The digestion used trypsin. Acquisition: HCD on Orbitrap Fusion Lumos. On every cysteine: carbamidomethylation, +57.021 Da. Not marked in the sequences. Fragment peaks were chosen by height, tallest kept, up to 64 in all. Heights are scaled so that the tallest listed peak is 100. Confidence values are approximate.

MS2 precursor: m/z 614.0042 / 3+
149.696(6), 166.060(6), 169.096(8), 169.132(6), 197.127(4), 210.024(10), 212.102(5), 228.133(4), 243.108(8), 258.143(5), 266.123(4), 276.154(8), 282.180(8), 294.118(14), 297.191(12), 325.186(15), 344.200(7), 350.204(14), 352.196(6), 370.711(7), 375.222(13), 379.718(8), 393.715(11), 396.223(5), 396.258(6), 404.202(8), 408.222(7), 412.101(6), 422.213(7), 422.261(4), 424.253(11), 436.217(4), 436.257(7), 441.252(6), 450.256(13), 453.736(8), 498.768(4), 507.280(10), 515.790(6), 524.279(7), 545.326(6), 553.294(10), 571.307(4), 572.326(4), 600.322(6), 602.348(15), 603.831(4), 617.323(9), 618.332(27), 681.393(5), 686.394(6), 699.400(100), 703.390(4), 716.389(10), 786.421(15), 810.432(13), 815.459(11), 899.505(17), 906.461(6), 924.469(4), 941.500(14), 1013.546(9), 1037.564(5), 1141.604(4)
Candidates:
* [Formyl]-HQKPVPALNQPGGIVEK [65%]
* HQK[Formyl]PVPALNQPGGIVEK [20%]
Observed mass: 1838.991 Da
Annotated peaks (first sequence):
276.154  y2
375.222  y3
545.326  y5
602.348  y6
699.400  y7
350.204  y7^2+
941.500  y9
166.060  b1
294.118  b2
422.213  b3
618.332  b5
786.421  b7
393.715  b7^2+
899.505  b8
450.256  b8^2+
1013.546  b9
507.280  b9^2+
1141.604  b10
571.307  b10^2+
258.143  y2-H2O
681.393  y7-H2O
810.432  y8-NH3
924.469  y9-NH3
1037.564  y10-NH3
404.202  b3-H2O
600.322  b5-H2O
441.252  b8-H2O^2+
498.768  b9-NH3^2+
266.123  a2
169.096  int. PA
169.132  int. PV-CO
197.127  int. PV
212.102  int. PGG
228.133  int. LN
243.108  int. NQ
282.180  int. PAL
325.186  int. PGGI
396.223  int. PALN
424.253  int. PGGIV
524.279  int. PALNQ
553.294  int. PGGIVE